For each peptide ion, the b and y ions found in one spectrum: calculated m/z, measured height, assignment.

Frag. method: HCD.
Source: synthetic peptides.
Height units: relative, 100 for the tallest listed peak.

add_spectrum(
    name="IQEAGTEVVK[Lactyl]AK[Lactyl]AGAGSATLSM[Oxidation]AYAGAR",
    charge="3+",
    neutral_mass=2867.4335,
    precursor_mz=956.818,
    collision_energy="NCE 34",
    peakList={175.119: (47, "y1"), 242.150: (66, "b2"), 246.156: (18, "y2"), 303.178: (50, "y3"), 371.193: (40, "b3"), 374.215: (56, "y4"), 442.230: (13, "b4"), 478.237: (4, "y9^2"), 499.251: (6, "b5"), 537.278: (36, "y5"), 564.279: (11, "y11^2"), 564.301: (11, "b10^2"), 600.299: (4, "b6"), 608.315: (48, "y6"), 729.341: (12, "b7"), 755.350: (27, "y7"), 828.410: (35, "b8"), 842.383: (100, "y8"), 871.431: (7, "y18^2"), 927.478: (34, "b9"), 955.467: (43, "y9"), 1056.514: (60, "y10"), 1070.557: (3, "y21^2"), 1127.551: (50, "y11"), 1198.631: (34, "b11"), 1214.583: (21, "y12"), 1271.605: (75, "y13"), 1342.642: (19, "y14"), 1399.663: (64, "y15"), 1470.701: (41, "y16"), 1670.817: (9, "y17")}
)

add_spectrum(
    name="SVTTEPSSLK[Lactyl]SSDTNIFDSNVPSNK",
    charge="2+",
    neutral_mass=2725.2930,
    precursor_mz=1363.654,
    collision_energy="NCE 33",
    peakList={147.113: (4, "y1"), 187.108: (15, "b2"), 261.156: (7, "y2"), 288.155: (5, "b3"), 348.188: (11, "y3"), 445.241: (100, "y4"), 544.309: (5, "y5"), 658.352: (3, "y6"), 745.384: (18, "y7"), 860.411: (7, "y8"), 860.418: (7, "b16^2"), 1007.479: (17, "y9"), 1105.035: (5, "y20^2"), 1120.563: (4, "y10"), 1234.606: (5, "y11"), 1335.654: (7, "y12"), 1450.681: (3, "y13"), 1537.713: (4, "y14"), 1624.745: (10, "y15"), 1824.861: (6, "y16")}
)

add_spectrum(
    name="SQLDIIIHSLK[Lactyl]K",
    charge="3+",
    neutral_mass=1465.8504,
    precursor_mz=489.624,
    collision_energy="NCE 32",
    peakList={147.113: (25, "y1"), 216.098: (100, "b2"), 274.176: (6, "y4^2"), 329.182: (6, "b3"), 342.706: (23, "y5^2"), 347.229: (20, "y2"), 399.248: (21, "y6^2"), 444.209: (3, "b4"), 455.790: (27, "y7^2"), 460.313: (8, "y3"), 504.280: (1, "b9^2"), 512.332: (23, "y8^2"), 547.345: (38, "y4"), 557.293: (3, "b5"), 569.845: (39, "y9^2"), 626.387: (44, "y10^2"), 670.377: (1, "b6"), 684.404: (60, "y5"), 797.488: (43, "y6"), 910.572: (22, "y7"), 1023.656: (5, "y8"), 1138.683: (3, "y9")}
)

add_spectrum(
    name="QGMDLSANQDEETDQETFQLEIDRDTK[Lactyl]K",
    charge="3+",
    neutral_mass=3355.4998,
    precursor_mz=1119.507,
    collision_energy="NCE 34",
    peakList={186.087: (39, "b2"), 719.405: (71, "y5"), 947.516: (61, "y7"), 1149.043: (68, "y18^2"), 1189.642: (69, "y9"), 1317.701: (96, "y10"), 1318.522: (52, "b12"), 1406.641: (100, "y23^2"), 1464.769: (87, "y11")}
)

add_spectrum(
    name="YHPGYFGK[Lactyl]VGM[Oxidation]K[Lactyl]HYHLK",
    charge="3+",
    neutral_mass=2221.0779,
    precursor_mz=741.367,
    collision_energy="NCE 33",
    peakList={147.113: (8, "y1"), 260.197: (6, "y2"), 301.130: (100, "b2"), 397.256: (10, "y3"), 560.319: (6, "y4"), 697.378: (8, "y5"), 729.382: (2, "y11^2"), 802.916: (3, "y12^2"), 831.890: (6, "b13^2"), 897.494: (6, "y6"), 912.959: (3, "y14^2"), 961.485: (17, "y15^2"), 981.951: (2, "b15^2"), 1022.473: (3, "b8"), 1101.551: (10, "y8"), 1200.619: (8, "y9"), 1457.757: (5, "y11")}
)

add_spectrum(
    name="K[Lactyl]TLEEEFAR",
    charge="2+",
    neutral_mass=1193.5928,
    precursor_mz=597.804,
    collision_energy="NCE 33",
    peakList={175.119: (25, "y1"), 246.156: (6, "y2"), 302.171: (22, "b2"), 393.224: (11, "y3"), 415.255: (7, "b3"), 522.267: (14, "y4"), 544.298: (2, "b4"), 651.310: (29, "y5"), 780.352: (45, "y6"), 893.436: (100, "y7"), 994.484: (68, "y8")}
)

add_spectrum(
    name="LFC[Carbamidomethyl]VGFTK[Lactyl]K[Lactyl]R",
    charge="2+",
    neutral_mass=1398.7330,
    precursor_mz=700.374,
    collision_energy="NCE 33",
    peakList={175.119: (21, "y1"), 261.160: (18, "b2"), 375.235: (6, "y2"), 575.351: (5, "y3"), 676.399: (20, "y4"), 823.467: (16, "y5"), 880.489: (100, "y6"), 979.557: (35, "y7")}
)

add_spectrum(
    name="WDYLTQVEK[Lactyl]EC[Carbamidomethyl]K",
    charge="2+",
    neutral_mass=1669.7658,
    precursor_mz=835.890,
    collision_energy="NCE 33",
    peakList={147.113: (9, "y1"), 302.114: (100, "b2"), 465.177: (45, "b3"), 578.261: (3, "b4"), 618.301: (2, "b9^2"), 636.302: (1, "y4"), 679.309: (2, "b5"), 762.837: (1, "b11^2"), 807.367: (2, "b6"), 906.436: (1, "b7"), 1524.667: (2, "b11")}
)

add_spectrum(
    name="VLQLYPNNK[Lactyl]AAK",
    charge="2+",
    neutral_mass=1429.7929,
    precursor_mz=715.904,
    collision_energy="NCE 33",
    peakList={147.113: (5, "y1"), 213.160: (15, "b2"), 218.150: (3, "y2"), 289.187: (3, "y3"), 341.218: (38, "b3"), 407.725: (10, "y7^2"), 454.302: (7, "b4"), 489.256: (3, "y8^2"), 489.303: (6, "y4"), 603.346: (5, "y5"), 717.389: (4, "y6"), 814.442: (100, "y7"), 977.505: (42, "y8"), 1090.589: (20, "y9"), 1218.648: (6, "y10")}
)

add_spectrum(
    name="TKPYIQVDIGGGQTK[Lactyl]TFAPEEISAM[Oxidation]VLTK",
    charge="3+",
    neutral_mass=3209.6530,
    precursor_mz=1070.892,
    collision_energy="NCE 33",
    peakList={147.113: (7, "y1"), 230.150: (17, "b2"), 248.160: (13, "y2"), 361.245: (10, "y3"), 460.313: (6, "y4"), 490.266: (4, "b4"), 603.350: (4, "b5"), 607.348: (10, "y5"), 617.323: (23, "y11^2"), 678.385: (15, "y6"), 731.409: (6, "b6"), 765.417: (29, "y7"), 830.477: (18, "b7"), 878.502: (15, "y8"), 945.504: (23, "b8"), 1007.544: (16, "y9"), 1058.588: (20, "b9"), 1136.587: (9, "y10"), 1172.631: (6, "b11"), 1233.640: (100, "y11"), 1304.662: (26, "y24^2"), 1304.677: (26, "y12"), 1357.711: (14, "b13"), 1451.745: (10, "y13"), 1458.759: (13, "b14"), 1552.793: (14, "y14"), 1658.875: (4, "b15")}
)

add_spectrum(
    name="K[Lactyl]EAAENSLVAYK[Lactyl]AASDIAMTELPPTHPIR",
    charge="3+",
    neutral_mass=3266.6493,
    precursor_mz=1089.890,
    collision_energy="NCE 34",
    peakList={175.119: (6, "y1"), 261.661: (1, "y4^2"), 288.203: (4, "y2"), 330.166: (20, "b2"), 360.711: (3, "y6^2"), 385.256: (18, "y3"), 401.203: (28, "b3"), 409.238: (17, "y7^2"), 458.225: (3, "b8^2"), 472.240: (7, "b4"), 507.759: (3, "b9^2"), 522.315: (7, "y4"), 543.277: (3, "b10^2"), 601.283: (5, "b5"), 623.362: (2, "y5"), 715.326: (3, "b6"), 720.415: (10, "y6"), 724.867: (3, "b12^2"), 760.386: (2, "b13^2"), 802.358: (6, "b7"), 817.468: (100, "y7"), 915.442: (5, "b8"), 930.552: (19, "y8"), 1010.530: (1, "y18^2"), 1014.510: (6, "b9"), 1059.595: (12, "y9"), 1085.547: (6, "b10"), 1127.580: (2, "y20^2"), 1160.642: (20, "y10"), 1177.115: (2, "y21^2"), 1248.611: (5, "b11"), 1291.683: (19, "y11"), 1334.194: (1, "y24^2"), 1362.720: (26, "y12"), 1448.727: (1, "b12"), 1475.804: (7, "y13"), 1590.801: (8, "b14"), 1590.831: (8, "y14"), 1677.833: (10, "b15"), 1677.863: (10, "y15"), 1748.900: (9, "y16"), 1819.937: (10, "y17")}
)

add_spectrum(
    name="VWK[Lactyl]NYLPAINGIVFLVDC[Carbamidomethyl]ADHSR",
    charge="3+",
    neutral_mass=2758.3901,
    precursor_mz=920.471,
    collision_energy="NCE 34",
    peakList={175.119: (100, "y1"), 286.155: (29, "b2"), 399.210: (61, "y3"), 486.271: (20, "b3"), 600.314: (10, "b4"), 763.377: (11, "b5"), 876.461: (18, "b6"), 1488.726: (20, "y13")}
)

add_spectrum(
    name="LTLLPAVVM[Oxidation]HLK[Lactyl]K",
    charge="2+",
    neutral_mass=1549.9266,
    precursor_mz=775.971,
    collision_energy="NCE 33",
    peakList={147.113: (8, "y1"), 215.139: (36, "b2"), 328.223: (28, "b3"), 347.229: (17, "y2"), 441.307: (4, "b4"), 460.313: (3, "y3"), 555.821: (46, "y9^2"), 597.372: (11, "y4"), 612.363: (5, "y10^2"), 744.407: (9, "y5"), 843.476: (10, "y6"), 942.544: (7, "y7"), 1013.581: (8, "y8"), 1110.634: (100, "y9"), 1223.718: (5, "y10")}
)

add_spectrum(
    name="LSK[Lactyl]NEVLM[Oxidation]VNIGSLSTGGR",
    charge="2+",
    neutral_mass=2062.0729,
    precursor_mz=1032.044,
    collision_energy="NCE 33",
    peakList={175.119: (62, "y1"), 232.140: (91, "y2"), 289.162: (38, "y3"), 390.210: (22, "y4"), 477.242: (48, "y5"), 515.282: (13, "b4"), 644.325: (22, "b5"), 677.358: (43, "y7"), 734.379: (86, "y8"), 847.463: (30, "y9"), 961.506: (100, "y10"), 1003.513: (19, "b8"), 1060.575: (58, "y11"), 1207.610: (34, "y12"), 1320.694: (41, "y13"), 1419.762: (21, "y14")}
)